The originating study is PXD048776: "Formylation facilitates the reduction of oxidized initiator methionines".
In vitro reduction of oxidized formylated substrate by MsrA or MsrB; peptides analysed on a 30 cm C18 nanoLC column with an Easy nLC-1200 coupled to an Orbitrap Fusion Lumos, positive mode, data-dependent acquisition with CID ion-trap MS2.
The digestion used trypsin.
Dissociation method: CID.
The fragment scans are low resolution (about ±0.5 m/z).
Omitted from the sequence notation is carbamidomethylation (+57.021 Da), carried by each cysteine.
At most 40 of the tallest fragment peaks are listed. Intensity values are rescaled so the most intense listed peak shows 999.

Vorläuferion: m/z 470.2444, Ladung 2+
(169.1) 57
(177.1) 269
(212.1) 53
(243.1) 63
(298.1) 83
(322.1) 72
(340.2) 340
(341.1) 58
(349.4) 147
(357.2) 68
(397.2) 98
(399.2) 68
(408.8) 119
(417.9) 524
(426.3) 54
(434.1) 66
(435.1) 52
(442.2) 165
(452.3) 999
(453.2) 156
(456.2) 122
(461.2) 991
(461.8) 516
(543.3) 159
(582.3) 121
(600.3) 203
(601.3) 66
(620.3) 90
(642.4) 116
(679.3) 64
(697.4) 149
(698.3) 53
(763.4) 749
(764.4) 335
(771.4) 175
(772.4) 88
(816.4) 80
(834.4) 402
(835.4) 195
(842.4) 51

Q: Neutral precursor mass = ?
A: Evaluating 2 × (m/z − 1.00728) gives 938.474 Da.

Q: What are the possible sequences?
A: EIPFLYAS
Confidence: near certain, 99%
Next best: none found

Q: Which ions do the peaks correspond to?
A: 177.1 = y2 | 243.1 = b2 | 340.2 = y3 or b3 | 453.2 = y4 | 461.2 = precursor-H2O^2+ | 582.3 = b5-H2O or y5-H2O | 600.3 = y5 or b5 | 679.3 = y6-H2O | 697.4 = y6 | 698.3 = y6 isotope | 763.4 = b6 | 764.4 = b6 isotope | 816.4 = b7-H2O | 834.4 = b7 | 835.4 = b7 isotope

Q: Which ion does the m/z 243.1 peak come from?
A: m/z 243.1 = b2; the first 2 residues (EI), charge 1+.